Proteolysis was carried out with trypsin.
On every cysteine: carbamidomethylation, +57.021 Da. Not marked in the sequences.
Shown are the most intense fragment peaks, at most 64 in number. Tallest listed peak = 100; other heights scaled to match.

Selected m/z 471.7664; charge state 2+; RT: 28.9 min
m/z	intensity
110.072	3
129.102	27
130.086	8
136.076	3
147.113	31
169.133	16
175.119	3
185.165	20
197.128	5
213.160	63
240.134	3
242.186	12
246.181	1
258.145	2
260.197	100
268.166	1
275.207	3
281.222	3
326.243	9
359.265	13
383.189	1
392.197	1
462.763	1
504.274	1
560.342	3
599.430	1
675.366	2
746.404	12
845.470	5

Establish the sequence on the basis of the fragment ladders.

The neutral mass calculated from the precursor m/z 471.7664 and charge 2+ is 941.518 Da.

Here is the y series, read from the C-terminus and starting from water plus a proton (19.018):
y1 147.113: +128.095 = K
y2 275.207: +128.094 = K
y(n) 560.342: +285.135 = possibly E + R, or V + W
y(n) 675.366: +115.024 = D
y(n) 746.404: +71.038 = A
y(n) 845.470: +99.066 = V
Remaining mass between the last y ion and MH+: 97.06 = P

b ions, from the N-terminus, starting at a proton (1.007):
b2 197.128: +196.121 = possibly P + V
b3 268.166: +71.038 = A
b4 383.189: +115.023 = D

Sequence with mass gaps: PVAD<285.135>KK.

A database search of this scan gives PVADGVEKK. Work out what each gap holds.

285.135 Da is GVE, whose residues add up to 285.132.
The whole peptide comes to 941.518 Da, against 941.518 measured.

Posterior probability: 99%
Interpreted peaks: 147.11 y1, 275.21 y2, 560.34 y5, 675.37 y6, 746.40 y7, 845.47 y8, 197.13 b2, 268.17 b3, 383.19 b4, 129.10 y1-H2O, 130.09 y1-NH3, 169.13 a2, 462.76 parent-H2O++